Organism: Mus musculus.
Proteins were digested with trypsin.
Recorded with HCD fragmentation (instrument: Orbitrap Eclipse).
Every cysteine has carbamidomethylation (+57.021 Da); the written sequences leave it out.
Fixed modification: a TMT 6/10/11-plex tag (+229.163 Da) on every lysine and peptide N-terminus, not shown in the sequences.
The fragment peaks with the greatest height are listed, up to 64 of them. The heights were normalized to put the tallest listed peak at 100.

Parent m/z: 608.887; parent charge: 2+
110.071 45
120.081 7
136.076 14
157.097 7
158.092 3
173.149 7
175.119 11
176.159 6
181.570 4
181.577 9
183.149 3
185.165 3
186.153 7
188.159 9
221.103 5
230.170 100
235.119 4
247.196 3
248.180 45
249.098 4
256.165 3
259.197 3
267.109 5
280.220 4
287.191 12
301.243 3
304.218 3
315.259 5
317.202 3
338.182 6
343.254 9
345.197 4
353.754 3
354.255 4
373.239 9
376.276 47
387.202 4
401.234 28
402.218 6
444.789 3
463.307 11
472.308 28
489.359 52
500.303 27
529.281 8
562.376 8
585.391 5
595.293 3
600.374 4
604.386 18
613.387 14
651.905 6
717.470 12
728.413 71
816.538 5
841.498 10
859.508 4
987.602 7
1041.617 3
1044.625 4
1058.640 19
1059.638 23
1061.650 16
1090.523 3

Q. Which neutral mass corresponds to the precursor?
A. 1215.759 Da, which is the difference m/z − 1.00728 multiplied by 2.

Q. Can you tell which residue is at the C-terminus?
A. Lysine (K).

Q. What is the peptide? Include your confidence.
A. GNVLDIK, 0.99

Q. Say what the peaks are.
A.
230.170 intact tag
259.197 a1
287.191 b1
373.239 a2
376.276 y1
401.234 b2
472.308 a3
489.359 y2
500.303 b3
585.391 a4
600.374 p-NH3++
604.386 y3
613.387 b4
717.470 y4
728.413 b5
816.538 y5
841.498 b6

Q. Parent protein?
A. Coronin-2A (Coro2a, Q8C0P5), residues 83 to 89 (other genes whose proteins hold it: 1).

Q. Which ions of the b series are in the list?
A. b1, b2, b3, b4, b5 and b6.